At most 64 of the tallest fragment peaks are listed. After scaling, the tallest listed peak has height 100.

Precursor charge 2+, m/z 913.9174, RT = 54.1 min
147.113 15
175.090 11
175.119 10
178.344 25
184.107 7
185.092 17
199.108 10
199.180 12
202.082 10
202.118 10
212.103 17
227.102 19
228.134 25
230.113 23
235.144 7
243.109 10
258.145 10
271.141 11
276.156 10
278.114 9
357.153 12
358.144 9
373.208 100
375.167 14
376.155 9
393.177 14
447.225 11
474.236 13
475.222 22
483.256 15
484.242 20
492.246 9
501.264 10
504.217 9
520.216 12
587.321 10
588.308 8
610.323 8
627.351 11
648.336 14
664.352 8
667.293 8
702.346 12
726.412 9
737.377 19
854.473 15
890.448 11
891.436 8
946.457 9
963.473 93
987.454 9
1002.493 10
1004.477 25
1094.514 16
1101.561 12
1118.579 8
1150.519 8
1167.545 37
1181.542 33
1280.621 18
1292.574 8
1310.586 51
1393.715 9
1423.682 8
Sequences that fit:
#1 AMSNIESMPEGFNMLR [high, 90%]
Modified residues: none
Explained intensity: 26%
Cleavages seen: 7 of 15
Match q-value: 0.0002
Measured neutral mass: 1825.820 Da
Order not fixed by the main ion series: A1-N4, P9-E10, G11-L15
Fragment annotation: y8+ (963.47), y11+ (1310.59), y10+ (1181.54), y6+ (737.38), y9+ (1094.51), a2+ (175.09), y1+ (175.12), y8-NH3+ (946.46), internal MPE (358.14), y11-H2O+ (1292.57), y12+ (1423.68)
Another precursor seems to contribute: QTYVLDKNGVVQLIYNNQFQPEK/3 at m/z 913.48, with y1+ (147.11), b2+ (230.11), y2+ (276.16), y3+ (373.21), b3+ (393.18), b4+ (492.25), y4+ (501.26), y5+ (648.34), y8+ (1004.48), b10+ (1118.58), y9+ (1167.55), y10+ (1280.62), y11+ (1393.72)

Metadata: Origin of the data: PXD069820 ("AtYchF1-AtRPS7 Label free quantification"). The origin of the sample is Arabidopsis thaliana. Total protein from 11-day-old whole seedlings, chloroform-methanol precipitation, urea lysis, DTT/iodoacetamide, overnight tryptic digestion, C18 desalting; label-free LC-MS/MS on an Orbitrap Fusion Lumos. Conditions of this sample: material: whole seedlings; time: 11 days old. Enzyme: trypsin. The mass spectrometer used was Orbitrap Fusion Lumos, with HCD as the fragmentation method.